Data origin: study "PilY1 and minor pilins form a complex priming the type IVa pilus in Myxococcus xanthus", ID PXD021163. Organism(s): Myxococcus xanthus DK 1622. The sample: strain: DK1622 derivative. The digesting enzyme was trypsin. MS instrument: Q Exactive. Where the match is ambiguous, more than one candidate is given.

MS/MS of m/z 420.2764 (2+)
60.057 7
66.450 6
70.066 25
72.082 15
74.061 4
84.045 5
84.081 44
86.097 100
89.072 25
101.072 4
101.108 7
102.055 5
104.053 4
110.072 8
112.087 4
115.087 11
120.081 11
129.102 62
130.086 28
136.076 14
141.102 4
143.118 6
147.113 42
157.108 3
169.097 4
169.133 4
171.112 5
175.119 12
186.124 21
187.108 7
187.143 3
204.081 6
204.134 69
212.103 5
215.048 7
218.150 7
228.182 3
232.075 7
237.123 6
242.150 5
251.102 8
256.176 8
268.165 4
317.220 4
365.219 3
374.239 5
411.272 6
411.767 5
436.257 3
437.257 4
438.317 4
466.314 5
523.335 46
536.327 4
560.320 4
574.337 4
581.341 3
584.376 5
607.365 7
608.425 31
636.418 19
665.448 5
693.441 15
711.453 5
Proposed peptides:
#1 RVPLGIGK (99%)
Modifications: none
Molecular formula: C38H70N12O9
Precursor mass error: -0.7 ppm
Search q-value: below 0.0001
Order not shown by the fragments: R1-V2, P3-L4
What each peak is: [(147.113, "y1"), (204.134, "y2"), (317.220, "y3"), (374.239, "y4"), (584.376, "y6"), (256.176, "b2"), (466.314, "b4"), (523.335, "b5"), (636.418, "b6"), (693.441, "b7"), (129.102, "y1-H2O"), (130.086, "y1-NH3"), (186.124, "y2-H2O"), (187.108, "y2-NH3"), (228.182, "a2"), (438.317, "a4"), (608.425, "a6"), (665.448, "a7"), (411.272, "parent-H2O 2+"), (411.767, "parent-NH3 2+"), (143.118, "int LG-CO"), (171.112, "int LG"), (268.165, "int PLG"), (70.066, "imm. P"), (72.082, "imm. V"), (84.081, "imm. K-NH3"), (86.097, "imm. L/I"), (101.108, "imm. K"), (112.087, "imm. R-NH3")]